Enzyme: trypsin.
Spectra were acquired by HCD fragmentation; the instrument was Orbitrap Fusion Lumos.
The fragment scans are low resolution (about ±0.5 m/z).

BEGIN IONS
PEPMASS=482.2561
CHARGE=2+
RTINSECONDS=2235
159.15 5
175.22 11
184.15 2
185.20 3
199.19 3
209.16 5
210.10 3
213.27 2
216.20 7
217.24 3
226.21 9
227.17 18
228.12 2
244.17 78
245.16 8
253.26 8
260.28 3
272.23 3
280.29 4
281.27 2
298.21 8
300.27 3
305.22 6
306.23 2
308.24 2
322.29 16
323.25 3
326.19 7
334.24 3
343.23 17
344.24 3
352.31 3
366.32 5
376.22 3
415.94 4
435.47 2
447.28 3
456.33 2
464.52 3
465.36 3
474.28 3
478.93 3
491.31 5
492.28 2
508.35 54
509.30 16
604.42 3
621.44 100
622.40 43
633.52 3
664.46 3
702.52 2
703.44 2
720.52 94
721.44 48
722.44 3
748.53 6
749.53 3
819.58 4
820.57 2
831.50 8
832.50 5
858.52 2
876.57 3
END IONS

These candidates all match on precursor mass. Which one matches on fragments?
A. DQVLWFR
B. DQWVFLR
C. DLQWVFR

Selected: A, DQVLWFR.

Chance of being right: 99%
Identified fragments: y1 +R (175.22); y2 +F (322.29); y3 +W (508.35); y4 +L (621.44); y5 +V (720.52); b2 +DQ (244.17); b3 +V (343.23); b4 +L (456.33); y2-NH3 (305.22); y3-NH3 (491.31); y4-NH3 (604.42); y5-H2O (702.52); y6-NH3 (831.50); b2-H2O (226.21); b2-NH3 (227.17); b3-NH3 (326.19); a2 (216.20); Imm-W (159.15); y3-NH3 M+1 (492.28); y3 M+1 (509.30); y4 M+1 (622.40); y5 M+1 (721.44); y6-NH3 M+1 (832.50)